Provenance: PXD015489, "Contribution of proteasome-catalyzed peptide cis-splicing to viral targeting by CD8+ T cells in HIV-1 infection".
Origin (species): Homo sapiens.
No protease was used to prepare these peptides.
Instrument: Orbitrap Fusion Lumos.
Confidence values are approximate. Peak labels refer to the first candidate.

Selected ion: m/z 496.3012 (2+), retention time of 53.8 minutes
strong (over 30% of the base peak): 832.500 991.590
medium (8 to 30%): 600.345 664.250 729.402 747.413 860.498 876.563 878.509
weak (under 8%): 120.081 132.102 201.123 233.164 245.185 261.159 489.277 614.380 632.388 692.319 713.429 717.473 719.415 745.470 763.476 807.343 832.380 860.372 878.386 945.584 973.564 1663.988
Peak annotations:
* 120.081 = imm F
* 132.102 = y1
* 201.123 = a2
* 245.185 = y2
* 600.345 = b5
* 719.415 = a6
* 729.402 = b6-H2O
* 745.470 = y6-H2O
* 747.413 = b6
* 763.476 = y6
* 832.500 = a7
* 860.498 = b7
* 878.509 = y7
* 991.590 = precursor
Match: LDKRSFLL
P(correct): 45%
Next best: DLRSKFLL 45%
More than one peptide fits the precursor and some of the fragments.
Measured neutral mass: 990.588 Da